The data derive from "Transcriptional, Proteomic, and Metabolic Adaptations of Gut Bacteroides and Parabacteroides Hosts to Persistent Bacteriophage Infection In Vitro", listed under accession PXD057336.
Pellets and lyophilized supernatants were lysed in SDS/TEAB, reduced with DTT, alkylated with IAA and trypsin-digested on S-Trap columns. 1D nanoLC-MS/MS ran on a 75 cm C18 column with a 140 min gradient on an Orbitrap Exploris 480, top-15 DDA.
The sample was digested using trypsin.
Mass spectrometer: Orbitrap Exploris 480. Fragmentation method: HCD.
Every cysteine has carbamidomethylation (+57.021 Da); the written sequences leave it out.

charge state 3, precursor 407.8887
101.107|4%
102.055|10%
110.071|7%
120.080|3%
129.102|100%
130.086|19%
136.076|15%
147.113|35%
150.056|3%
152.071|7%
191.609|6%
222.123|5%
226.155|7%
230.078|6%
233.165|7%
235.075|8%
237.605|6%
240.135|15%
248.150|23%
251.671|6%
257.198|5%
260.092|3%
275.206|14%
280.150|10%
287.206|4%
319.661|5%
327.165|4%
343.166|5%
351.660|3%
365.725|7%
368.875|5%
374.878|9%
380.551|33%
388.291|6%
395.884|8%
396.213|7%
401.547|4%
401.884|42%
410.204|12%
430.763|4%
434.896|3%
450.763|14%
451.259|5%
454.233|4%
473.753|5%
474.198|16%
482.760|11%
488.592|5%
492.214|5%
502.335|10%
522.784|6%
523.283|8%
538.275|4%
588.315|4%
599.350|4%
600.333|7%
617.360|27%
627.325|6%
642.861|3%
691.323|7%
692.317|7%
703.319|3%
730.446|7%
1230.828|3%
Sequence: EKSM[Oxidation]IDNIKK (confidence 99%)
PTMs: oxidation on M4
Chemical formula: C51H92N14O18S
Calculated mass: 1220.6435 Da
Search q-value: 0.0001
Neutral mass: 1220.644 Da
Identified fragments: 101.107 is imm(K), 102.055 is a1+, 129.102 is y1-H2O+, 130.086 is y1-NH3+, 147.113 is y1+, 230.078 is internal DN, 235.075 is internal SM[Oxidation], 237.605 is b4-H2O++, 240.135 is b2-H2O+, 251.671 is y4++, 257.198 is y2-H2O+, 275.206 is y2+, 327.165 is b3-H2O+, 351.660 is b6-H2O++, 365.725 is y6++, 388.291 is y3+, 401.884 is p-H2O+++, 450.763 is y8-CH4SO++, 473.753 is y8-H2O++, 474.198 is b4-H2O+, 482.760 is y8++, 492.214 is b4+, 502.335 is y4+, 538.275 is b9++, 599.350 is y5-H2O+, 600.333 is y5-NH3+, 617.360 is y5+, 730.446 is y6+